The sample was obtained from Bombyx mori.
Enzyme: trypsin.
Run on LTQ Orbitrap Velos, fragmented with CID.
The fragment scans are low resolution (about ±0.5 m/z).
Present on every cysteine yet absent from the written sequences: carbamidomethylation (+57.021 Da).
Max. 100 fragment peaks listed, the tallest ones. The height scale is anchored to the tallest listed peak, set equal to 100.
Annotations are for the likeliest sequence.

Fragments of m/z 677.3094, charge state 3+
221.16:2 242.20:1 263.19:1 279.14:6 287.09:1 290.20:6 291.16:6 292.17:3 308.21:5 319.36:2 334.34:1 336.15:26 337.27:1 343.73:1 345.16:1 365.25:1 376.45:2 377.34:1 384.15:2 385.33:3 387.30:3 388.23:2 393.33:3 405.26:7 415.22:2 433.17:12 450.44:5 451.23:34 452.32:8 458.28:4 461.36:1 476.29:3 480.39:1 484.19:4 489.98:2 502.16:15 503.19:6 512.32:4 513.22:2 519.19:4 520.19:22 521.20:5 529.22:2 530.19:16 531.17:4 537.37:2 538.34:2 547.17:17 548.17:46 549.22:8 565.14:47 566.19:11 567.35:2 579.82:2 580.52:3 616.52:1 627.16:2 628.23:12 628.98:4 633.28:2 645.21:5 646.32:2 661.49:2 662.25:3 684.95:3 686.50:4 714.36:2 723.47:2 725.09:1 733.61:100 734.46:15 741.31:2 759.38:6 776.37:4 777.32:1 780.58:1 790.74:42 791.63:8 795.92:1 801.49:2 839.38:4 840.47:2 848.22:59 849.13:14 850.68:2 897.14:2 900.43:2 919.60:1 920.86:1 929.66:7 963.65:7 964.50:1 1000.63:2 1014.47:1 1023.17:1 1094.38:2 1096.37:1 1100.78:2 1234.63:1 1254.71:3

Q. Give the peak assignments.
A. y5 = 686.50; y6 +D = 801.49; y11 = 1254.71; y11++ = 628.23; y12++ +N = 684.95; y13++ +P = 733.61; y14++ +N = 790.74; y15++ +D = 848.22; y16++ +Y = 929.66; b3 +DGY = 336.15; b4 +D = 451.23; b5 +N = 565.14; b6 +P = 662.25; b7 +N = 776.37; b14++ = 741.31; b4-H2O = 433.17; b5-H2O = 547.17; b5-NH3 = 548.17; b6-NH3 = 645.21; a3 = 308.21; b4 isotope = 452.32; b5 isotope = 566.19; b6-NH3 isotope = 646.32; b7 isotope = 777.32

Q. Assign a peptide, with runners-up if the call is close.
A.
1. DGYDNPNPGTVVDHCITR 99%

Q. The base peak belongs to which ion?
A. Assignment for m/z 733.61: y13++, i.e. the last 13 residues (PNPGTVVDHCITR), charge 2+.

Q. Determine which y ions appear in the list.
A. y5, y6, y11, y12, y13, y14, y15 and y16.

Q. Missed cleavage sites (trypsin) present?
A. No.